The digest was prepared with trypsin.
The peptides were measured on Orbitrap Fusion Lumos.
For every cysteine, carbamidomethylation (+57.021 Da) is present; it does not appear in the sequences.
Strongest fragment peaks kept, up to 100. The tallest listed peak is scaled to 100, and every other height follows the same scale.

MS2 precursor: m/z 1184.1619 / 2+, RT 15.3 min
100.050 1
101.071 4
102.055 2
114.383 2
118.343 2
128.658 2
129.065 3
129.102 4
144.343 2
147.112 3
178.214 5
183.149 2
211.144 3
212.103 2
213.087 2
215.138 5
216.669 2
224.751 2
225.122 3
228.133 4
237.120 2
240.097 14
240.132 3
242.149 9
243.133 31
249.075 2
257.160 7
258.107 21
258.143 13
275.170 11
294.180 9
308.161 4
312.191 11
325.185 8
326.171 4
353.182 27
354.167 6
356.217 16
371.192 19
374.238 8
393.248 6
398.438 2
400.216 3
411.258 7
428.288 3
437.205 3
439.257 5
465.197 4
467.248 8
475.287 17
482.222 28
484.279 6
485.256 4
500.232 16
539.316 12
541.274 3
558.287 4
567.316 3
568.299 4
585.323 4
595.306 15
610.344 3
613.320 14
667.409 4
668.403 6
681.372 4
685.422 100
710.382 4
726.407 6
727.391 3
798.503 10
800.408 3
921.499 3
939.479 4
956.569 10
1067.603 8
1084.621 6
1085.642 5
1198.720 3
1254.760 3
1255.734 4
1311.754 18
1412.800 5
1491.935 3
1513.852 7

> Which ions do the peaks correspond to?
147.112 (y1+ +K) | 275.170 (y2+ +Q) | 374.238 (y3+ +V) | 475.287 (y4+ +T) | 685.422 (y6+ +PL) | 798.503 (y7+ +L) | 956.569 (y9+ +GT) | 1084.621 (y10+ +Q) | 1311.754 (y13+ +GGI) | 1412.800 (y14+ +T) | 1513.852 (y15+ +T) | 258.107 (b2+ +EQ) | 371.192 (b3+ +L) | 500.232 (b4+ +E) | 613.320 (b5+ +L) | 726.407 (b6+ +L) | 129.102 (y1-H2O+) | 257.160 (y2-H2O+) | 258.143 (y2-NH3+) | 667.409 (y6-H2O+) | 668.403 (y6-NH3+) | 1067.603 (y10-NH3+) | 240.097 (b2-H2O+) | 353.182 (b3-H2O+) | 354.167 (b3-NH3+) | 482.222 (b4-H2O+) | 595.306 (b5-H2O+) | 102.055 (a1+) | 585.323 (a5+) | 183.149 (internal-LP-CO) | 211.144 (internal-LP) | 215.138 (internal-TL) | 225.122 (internal-LE-H2O) | 228.133 (internal-VQ) | 242.149 (internal-QL) | 243.133 (internal-LE) | 294.180 (internal-TLP-H2O) | 312.191 (internal-TLP) | 356.217 (internal-LEL) | 400.216 (internal-IQGT) | 411.258 (internal-PLTV) | 539.316 (internal-PLTVQ) | 101.071 (immonium Q)

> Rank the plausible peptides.
* EQLELLQTTGGIQGTLPLTVQK, probability 0.99

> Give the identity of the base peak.
Assignment for m/z 685.422: y6+, i.e. the last 6 residues (PLTVQK), charge 1+.

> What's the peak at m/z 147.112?
m/z 147.112 corresponds to y1+, i.e. the last residue (K), charge 1+.

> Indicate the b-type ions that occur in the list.
b2, b3, b4, b5 and b6.